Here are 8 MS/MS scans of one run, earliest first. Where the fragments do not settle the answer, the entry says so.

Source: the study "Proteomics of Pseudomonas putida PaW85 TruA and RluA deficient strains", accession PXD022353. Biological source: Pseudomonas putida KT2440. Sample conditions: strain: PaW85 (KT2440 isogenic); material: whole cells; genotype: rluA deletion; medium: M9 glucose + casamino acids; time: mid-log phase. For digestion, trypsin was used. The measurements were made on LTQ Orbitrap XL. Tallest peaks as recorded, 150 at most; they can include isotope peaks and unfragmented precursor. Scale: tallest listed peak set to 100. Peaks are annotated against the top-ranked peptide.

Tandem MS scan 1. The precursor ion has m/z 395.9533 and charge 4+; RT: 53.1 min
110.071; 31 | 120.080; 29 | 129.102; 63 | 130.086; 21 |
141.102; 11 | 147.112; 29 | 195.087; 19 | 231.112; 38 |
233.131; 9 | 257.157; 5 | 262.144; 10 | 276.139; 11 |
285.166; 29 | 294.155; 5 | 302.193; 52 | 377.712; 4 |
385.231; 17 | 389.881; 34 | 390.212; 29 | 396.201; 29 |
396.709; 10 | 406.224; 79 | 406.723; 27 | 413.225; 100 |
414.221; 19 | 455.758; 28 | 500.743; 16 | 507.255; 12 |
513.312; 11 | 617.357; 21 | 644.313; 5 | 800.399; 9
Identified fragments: 147.112 y1 +K; 507.255 y4 +WSS; 644.313 y5 +H; 800.399 y7 +GV; 500.743 y9^2 +AE; 285.166 b3 +RAG; 413.225 b4 +Q; 129.102 y1-18; 130.086 y1-17; 385.231 a4; 294.155 int. GVH; 110.071 H immonium
Plausible peptides:
1. RAGQPAAEGVHWSSK, probability 99%
Intensity explained: 42%
Bonds covered: 7 of 14
Organism: Pseudomonas putida
Order not shown by the fragments: R1-G3, P5-A6, A7-E8, G9-V10, W12-S14

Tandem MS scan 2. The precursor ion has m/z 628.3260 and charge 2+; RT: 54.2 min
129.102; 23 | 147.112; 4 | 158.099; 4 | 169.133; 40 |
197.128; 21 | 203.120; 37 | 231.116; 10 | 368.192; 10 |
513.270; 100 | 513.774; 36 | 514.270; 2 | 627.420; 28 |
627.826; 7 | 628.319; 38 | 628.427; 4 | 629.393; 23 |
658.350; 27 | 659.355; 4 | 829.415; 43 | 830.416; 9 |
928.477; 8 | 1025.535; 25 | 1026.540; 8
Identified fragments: 147.112 y1 +K; 658.350 y6; 829.415 y8 +GN; 928.477 y9 +V; 1025.535 y10 +P; 513.270 y10^2; 231.116 b2 +MV; 129.102 y1-18; 203.120 a2; 169.133 int. VP-28; 197.128 int. VP; 368.192 int. PVGN; 513.774 y10^2 iso1; 659.355 y6 iso1; 830.416 y8 iso1; 1026.540 y10 iso1
Plausible peptides:
1. MVPVGNPSQAQK, probability 90%
Intensity explained: 79%
Bonds covered: 5 of 11
Organism: Pseudomonas putida
Order not shown by the fragments: M1-V2, G5-N6, P7-Q11

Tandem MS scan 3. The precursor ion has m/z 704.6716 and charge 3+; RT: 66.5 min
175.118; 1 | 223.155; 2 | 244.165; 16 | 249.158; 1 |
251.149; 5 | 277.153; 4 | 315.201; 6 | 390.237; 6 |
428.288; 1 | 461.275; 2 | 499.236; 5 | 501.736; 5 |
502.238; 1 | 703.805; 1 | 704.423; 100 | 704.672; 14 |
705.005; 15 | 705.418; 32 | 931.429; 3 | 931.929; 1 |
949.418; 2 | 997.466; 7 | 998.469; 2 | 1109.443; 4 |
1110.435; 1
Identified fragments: 175.118 y1 +R; 997.466 y8; 499.236 y8^2; 931.429 y15^2; 251.149 b2 +HL; 501.736 b8^2; 223.155 a2; 704.672 prec^3; 502.238 b8^2 iso1; 705.005 prec^3 iso1; 931.929 y15^2 iso1; 998.469 y8 iso1
Plausible peptides:
1. HLDEHLEQLPHEDEKSR, probability 45%
2. HLDEHLEQIPHEDEKSR, probability 45%
These differ only by I and L, which have the same mass.

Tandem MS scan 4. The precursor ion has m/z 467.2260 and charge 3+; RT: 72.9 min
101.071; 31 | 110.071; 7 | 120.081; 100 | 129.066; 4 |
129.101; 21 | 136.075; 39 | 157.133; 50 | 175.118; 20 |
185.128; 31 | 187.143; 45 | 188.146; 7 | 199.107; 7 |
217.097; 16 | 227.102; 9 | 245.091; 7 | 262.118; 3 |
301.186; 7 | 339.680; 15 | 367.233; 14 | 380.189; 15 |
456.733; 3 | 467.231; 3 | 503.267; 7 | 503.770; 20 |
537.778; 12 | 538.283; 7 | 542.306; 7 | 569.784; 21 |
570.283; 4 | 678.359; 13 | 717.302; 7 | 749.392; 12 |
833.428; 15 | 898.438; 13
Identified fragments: 175.118 y1 +R; 749.392 y6; 456.733 y7^2 +Y; 569.784 y9^2 +PE; 380.189 y9^3; 262.118 b2 +FN; 537.778 y9-64^2; 245.091 b2-17; 120.081 F immonium; 136.075 Y immonium; 538.283 y9-64^2 iso1; 570.283 y9^2 iso1
Plausible peptides:
1. FNPEYKEM(ox)GLR, probability 90%
Intensity explained: 41%
Bonds covered: 4 of 10
Organism: Pseudomonas putida
Order not shown by the fragments: F1-N2, P3-E4, K6-L10

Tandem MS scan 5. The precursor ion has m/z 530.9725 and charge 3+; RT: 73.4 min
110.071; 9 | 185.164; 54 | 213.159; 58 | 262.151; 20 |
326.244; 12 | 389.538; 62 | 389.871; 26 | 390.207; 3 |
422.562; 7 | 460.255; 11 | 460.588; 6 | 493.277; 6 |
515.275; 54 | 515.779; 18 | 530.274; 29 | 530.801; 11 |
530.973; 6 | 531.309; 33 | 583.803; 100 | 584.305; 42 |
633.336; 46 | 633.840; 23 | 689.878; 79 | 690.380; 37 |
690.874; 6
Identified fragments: 262.151 y2 +SR; 515.275 y9^2; 583.803 y10^2 +H; 633.336 y11^2 +V; 422.562 y11^3; 689.878 y12^2 +L; 460.255 y12^3; 493.277 y13^3 +V; 213.159 b2 +LV; 326.244 b3 +L; 185.164 a2; 530.973 prec^3; 110.071 H immonium; 460.588 y12^3 iso1; 515.779 y9^2 iso1; 584.305 y10^2 iso1; 633.840 y11^2 iso1; 690.380 y12^2 iso1
Plausible peptides:
1. LVLVHGSRPQIESR, probability 90%
Intensity explained: 78%
Bonds covered: 6 of 13
Organism: Pseudomonas putida
Order not shown by the fragments: G6-E12, S13-R14

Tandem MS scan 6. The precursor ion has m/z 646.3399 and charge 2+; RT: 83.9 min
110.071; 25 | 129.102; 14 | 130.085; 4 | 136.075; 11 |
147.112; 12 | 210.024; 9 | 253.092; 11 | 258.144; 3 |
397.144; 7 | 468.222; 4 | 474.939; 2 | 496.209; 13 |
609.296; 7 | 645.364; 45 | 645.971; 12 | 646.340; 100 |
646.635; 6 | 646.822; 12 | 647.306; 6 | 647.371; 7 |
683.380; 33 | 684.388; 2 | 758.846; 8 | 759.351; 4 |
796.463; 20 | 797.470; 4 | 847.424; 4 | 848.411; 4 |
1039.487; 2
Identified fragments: 683.380 y6; 796.463 y7 +L; 397.144 b4; 496.209 b5 +V; 609.296 b6 +L; 646.340 prec^2; 253.092 int. DH; 110.071 H immonium; 684.388 y6 iso1; 797.470 y7 iso1
Plausible peptides:
1. GSDHVLPLPNSR, probability 90%
Intensity explained: 57%
Bonds covered: 3 of 11
Organism: Pseudomonas putida
Order not shown by the fragments: G1-H4, P7-R12

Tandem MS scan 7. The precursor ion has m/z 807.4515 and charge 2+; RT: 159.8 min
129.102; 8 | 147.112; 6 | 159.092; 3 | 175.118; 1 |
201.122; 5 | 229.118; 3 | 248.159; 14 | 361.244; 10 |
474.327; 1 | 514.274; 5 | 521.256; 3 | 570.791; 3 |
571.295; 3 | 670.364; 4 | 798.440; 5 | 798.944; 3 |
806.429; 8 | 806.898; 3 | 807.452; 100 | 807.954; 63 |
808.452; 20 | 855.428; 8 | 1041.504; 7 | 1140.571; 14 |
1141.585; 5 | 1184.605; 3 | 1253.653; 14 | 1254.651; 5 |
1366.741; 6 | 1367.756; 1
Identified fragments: 147.112 y1 +K; 248.159 y2 +T; 361.244 y3 +L; 474.327 y4 +I; 855.428 b8; 1041.504 b9 +W; 521.256 b9^2; 1140.571 b10 +V; 570.791 b10^2; 1253.653 b11 +I; 1366.741 b12 +L; 129.102 y1-18; 798.440 prec-18^2; 807.452 prec^2; 201.122 int. VE-28; 229.118 int. VE; 159.092 W immonium; 571.295 b10^2 iso1; 798.944 prec-18^2 iso1; 807.954 prec^2 iso1; 808.452 prec^2 iso2; 1254.651 b11 iso1; 1367.756 b12 iso1
Plausible peptides:
1. RGLVEQGDWVILTK, probability 90%
Intensity explained: 91%
Bonds covered: 6 of 13
Organism: Pseudomonas putida
Order not shown by the fragments: R1-D8

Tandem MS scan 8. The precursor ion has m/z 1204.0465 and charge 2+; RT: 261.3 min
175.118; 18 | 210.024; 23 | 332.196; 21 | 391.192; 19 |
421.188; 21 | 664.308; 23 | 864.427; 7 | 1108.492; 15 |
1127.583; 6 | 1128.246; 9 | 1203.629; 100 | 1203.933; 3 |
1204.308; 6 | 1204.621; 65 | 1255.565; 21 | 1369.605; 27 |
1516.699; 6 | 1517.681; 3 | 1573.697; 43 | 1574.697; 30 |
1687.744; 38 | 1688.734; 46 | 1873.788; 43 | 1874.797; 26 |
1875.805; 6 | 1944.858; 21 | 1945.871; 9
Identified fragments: 175.118 y1 +R; 391.192 y3 +SE; 664.308 y5 +C(cam)L; 864.427 y7 +SI; 1108.492 y9 +ED; 1255.565 y10 +F; 1369.605 y11 +N; 1573.697 y13 +GF; 1687.744 y14 +N; 1944.858 y16 +AW; 332.196 b3 +IAF; 421.188 int. AFMA; 1574.697 y13 iso1; 1688.734 y14 iso1; 1945.871 y16 iso1
Plausible peptides:
1. IAFMAWNGFNFEDSIC(cam)LSER, probability 99%
Intensity explained: 55%
Bonds covered: 11 of 19
Organism: Pseudomonas putida
Order not shown by the fragments: I1-F3, A5-W6, G8-F9, E12-D13, S14-I15, C16-L17, S18-E19